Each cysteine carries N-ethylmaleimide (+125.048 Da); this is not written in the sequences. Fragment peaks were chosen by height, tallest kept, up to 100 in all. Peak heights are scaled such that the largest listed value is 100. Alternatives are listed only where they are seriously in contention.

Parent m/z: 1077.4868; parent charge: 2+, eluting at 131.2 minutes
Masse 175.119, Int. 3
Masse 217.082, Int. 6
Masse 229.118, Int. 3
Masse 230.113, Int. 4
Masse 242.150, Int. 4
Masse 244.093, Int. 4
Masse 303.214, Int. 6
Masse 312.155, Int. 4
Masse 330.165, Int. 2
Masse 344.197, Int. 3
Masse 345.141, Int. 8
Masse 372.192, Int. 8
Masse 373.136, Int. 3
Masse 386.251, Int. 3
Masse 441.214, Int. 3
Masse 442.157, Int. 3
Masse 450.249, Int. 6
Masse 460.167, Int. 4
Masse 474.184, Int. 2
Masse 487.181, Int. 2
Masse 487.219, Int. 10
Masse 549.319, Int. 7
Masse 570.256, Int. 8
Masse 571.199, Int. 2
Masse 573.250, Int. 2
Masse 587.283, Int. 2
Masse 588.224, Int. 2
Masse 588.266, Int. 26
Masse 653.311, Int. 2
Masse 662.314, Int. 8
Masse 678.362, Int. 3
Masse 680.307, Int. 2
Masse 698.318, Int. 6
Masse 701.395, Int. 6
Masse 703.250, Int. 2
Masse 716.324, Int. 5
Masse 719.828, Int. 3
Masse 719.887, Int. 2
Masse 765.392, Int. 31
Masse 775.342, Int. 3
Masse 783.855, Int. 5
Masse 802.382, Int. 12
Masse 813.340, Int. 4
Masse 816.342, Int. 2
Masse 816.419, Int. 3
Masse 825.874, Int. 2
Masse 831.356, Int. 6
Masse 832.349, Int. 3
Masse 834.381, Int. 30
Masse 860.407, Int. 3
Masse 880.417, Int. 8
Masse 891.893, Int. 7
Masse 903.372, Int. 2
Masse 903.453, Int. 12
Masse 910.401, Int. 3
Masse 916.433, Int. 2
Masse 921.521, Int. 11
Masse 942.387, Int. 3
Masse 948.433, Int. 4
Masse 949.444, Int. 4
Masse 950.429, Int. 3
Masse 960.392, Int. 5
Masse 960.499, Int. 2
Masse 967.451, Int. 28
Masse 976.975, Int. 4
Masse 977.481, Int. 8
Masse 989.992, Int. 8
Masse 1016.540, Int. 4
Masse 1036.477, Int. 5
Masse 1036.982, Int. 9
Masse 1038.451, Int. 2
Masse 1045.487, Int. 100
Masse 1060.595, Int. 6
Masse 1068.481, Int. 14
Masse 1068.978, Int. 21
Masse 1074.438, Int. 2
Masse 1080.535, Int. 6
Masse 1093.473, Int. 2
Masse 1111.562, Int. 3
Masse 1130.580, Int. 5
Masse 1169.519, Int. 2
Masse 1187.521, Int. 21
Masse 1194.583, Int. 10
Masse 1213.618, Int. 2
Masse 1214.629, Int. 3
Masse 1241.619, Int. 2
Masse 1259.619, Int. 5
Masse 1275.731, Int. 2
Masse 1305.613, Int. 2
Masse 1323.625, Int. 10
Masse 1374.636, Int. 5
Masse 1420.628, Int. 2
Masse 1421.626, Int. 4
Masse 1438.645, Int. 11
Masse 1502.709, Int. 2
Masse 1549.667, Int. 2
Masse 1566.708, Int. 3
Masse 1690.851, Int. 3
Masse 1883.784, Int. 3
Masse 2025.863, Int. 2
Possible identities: {"[-17.0265]-QFLDTQDENISDSEVM[+15.9949]RK": "99%"}
Formula: C89H140N24O36S; Calculated monoisotopic mass: 2152.9583 Da; Precursor mass error: +0.4 ppm; Matched intensity: 82%; Bonds covered: 15 of 17; Organism: Drosophila melanogaster; Order not fixed by the main ion series: Q1-F2, R17-K18
Ion assignments:
internal-DT 217.082
internal-LD 229.118
internal-TQ 230.113
internal-QD 244.093
y2 303.214
internal-LDT-H2O 312.155
internal-LDT 330.165
a3 344.197
internal-DTQ 345.141
b3 372.192
internal-QDE 373.136
y3-CH4SO 386.251
y3 450.249
internal-DTQD 460.167
internal-TQDE 474.184
internal-QDEN 487.181
b4 487.219
y4 549.319
b5-H2O 570.256
b5 588.266
y11-H2O++ 653.311
y11++ 662.314
y5 678.362
b6-H2O 698.318
y6-CH4SO 701.395
b6 716.324
y12++ 719.828
y6 765.392
y13-NH3++ 775.342
y13++ 783.855
y14-CH4SO++ 802.382
b7-H2O 813.340
y7-CH4SO 816.419
y14-NH3++ 825.874
b7 831.356
y14++ 834.381
y7 880.417
y15++ 891.893
y8-CH4SO 903.453
y16-CH4SO++ 916.433
b8-H2O 942.387
y16++ 948.433
y8-H2O 949.444
y8-NH3 950.429
b8 960.392
y8 967.451
y9-CH4SO 1016.540
precursor-CH4SO++ 1045.487
precursor-H2O++ 1068.481
precursor-NH3++ 1068.978
b9 1074.438
y9 1080.535
y10-CH4SO 1130.580
b10-H2O 1169.519
b10 1187.521
y10 1194.583
y11-CH4SO 1259.619
y11-H2O 1305.613
y11 1323.625
y12-H2O 1420.628
y12-NH3 1421.626
y12 1438.645
y13-CH4SO 1502.709
y13-NH3 1549.667
y13 1566.708

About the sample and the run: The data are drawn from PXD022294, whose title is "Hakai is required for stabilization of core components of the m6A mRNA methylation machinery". The origin of the sample is Drosophila melanogaster. Experimental condition: strain: S2R+; material: cells; genotype: control knockdown (lacZ dsRNA). The digesting enzyme was trypsin. MS/MS on Q Exactive Plus, fragmentation by HCD.